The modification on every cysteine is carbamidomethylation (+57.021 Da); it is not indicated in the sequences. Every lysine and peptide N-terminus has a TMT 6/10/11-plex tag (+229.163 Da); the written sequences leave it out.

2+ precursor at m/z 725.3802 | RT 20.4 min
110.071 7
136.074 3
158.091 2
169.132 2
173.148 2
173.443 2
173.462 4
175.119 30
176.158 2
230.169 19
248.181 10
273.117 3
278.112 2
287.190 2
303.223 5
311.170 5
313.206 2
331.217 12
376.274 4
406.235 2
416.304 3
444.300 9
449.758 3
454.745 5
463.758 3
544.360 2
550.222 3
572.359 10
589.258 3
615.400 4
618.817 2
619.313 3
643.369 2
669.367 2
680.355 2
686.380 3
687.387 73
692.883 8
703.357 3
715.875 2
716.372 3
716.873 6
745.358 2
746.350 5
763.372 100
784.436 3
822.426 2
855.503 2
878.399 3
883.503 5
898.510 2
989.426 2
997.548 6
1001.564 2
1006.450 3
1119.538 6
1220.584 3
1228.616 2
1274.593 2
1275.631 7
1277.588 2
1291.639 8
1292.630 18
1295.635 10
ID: TLQDPVNYDR
Certainty: 99%
Theoretical neutral mass: 1448.7462 Da
Precursor mass error: -0.3 ppm
Intensity explained: 73%
Backbone bonds with an ion: 8 of 9
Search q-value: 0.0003
Order not shown by the fragments: Y8-D9
Peaks accounted for: y_6 = 763.372; b_4 = 687.387; y_1 = 175.119; cleaved tag = 230.169; b_1 = 331.217; b_3 = 572.359; b_2 = 444.300; b_9 = 1275.631; b_7 = 997.548; precursor-NH3(2+) = 716.873; y_9 = 1119.538; b_6 = 883.503; y_6-NH3 = 746.350; a_1 = 303.223; int. PVN = 311.170; y_8 = 1006.450; y_7 = 878.399; imm. Y = 136.074; y_2-NH3 = 273.117; y_4-NH3 = 550.222; a_2 = 416.304; b_5 = 784.436; precursor-H2O(2+) = 716.372; int. PVNYD = 589.258; y_1-NH3 = 158.091; y_6-H2O = 745.358; b_4-H2O = 669.367; int. NY = 278.112; y_8-NH3 = 989.426; a_3 = 544.360

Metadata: Sampled organism(s): Arabidopsis thaliana. Quantitative proteomics of Arabidopsis thaliana seedlings comparing the gr1 mutant with wild type. Samples were TMT 6-plex labelled, pooled and fractionated by high pH reverse-phase HPLC, so each run is one fraction of the mixed sample. Sample details: material: seedling. Cleavage enzyme: trypsin. Fragmentation: HCD; instrument: Q Exactive.